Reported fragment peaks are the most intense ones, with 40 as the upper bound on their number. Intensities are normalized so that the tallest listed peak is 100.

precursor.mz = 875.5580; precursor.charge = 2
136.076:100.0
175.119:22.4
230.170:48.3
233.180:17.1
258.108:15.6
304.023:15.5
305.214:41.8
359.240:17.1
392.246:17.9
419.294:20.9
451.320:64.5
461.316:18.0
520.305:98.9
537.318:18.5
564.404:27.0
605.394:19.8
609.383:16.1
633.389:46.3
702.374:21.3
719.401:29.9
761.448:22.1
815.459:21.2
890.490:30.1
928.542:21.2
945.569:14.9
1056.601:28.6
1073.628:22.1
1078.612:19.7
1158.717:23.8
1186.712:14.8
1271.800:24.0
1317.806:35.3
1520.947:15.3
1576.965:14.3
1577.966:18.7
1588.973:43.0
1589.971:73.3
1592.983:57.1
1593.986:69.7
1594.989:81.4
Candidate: (tmtpro)-REEILQILK(tmtpro) - secure
Modifications: a TMTpro tag on the N-terminus and a TMTpro tag on K9
Formula: C67[13C]14H142N16[15N]4O21
Mass error: +0.3 ppm
Intensity explained: 29%
Bonds covered: 6 of 8
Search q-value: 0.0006
Protein: Microsomal triglyceride transfer protein large subunit (Mttp, D4A1W8)
Residues: 341-349
Observed mass: 1749.101 Da
Fragment matches:
136.076:100.0 n/a
175.119:22.4 n/a
230.170:48.3 n/a
233.180:17.1 n/a
258.108:15.6 n/a
304.023:15.5 n/a
305.214:41.8 whole tag
359.240:17.1 n/a
392.246:17.9 n/a
419.294:20.9 n/a
451.320:64.5 y1
461.316:18.0 b1
520.305:98.9 n/a
537.318:18.5 b6 2+
564.404:27.0 y2
605.394:19.8 n/a
609.383:16.1 n/a
633.389:46.3 n/a
702.374:21.3 b3-NH3
719.401:29.9 b3
761.448:22.1 n/a
815.459:21.2 b4-NH3
890.490:30.1 n/a
928.542:21.2 b5-NH3
945.569:14.9 b5
1056.601:28.6 b6-NH3
1073.628:22.1 b6
1078.612:19.7 n/a
1158.717:23.8 a7
1186.712:14.8 b7
1271.800:24.0 y8-H2O
1317.806:35.3 n/a
1520.947:15.3 n/a
1576.965:14.3 n/a
1577.966:18.7 n/a
1588.973:43.0 n/a
1589.971:73.3 n/a
1592.983:57.1 n/a
1593.986:69.7 n/a
1594.989:81.4 n/a

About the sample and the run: Species sampled: Rattus norvegicus. The sample: strain: Wistar (RjHan:WI), male; material: liver; fraction: 1. For digestion, trypsin was used. MS2 spectra: HCD, acquired on Q Exactive HF.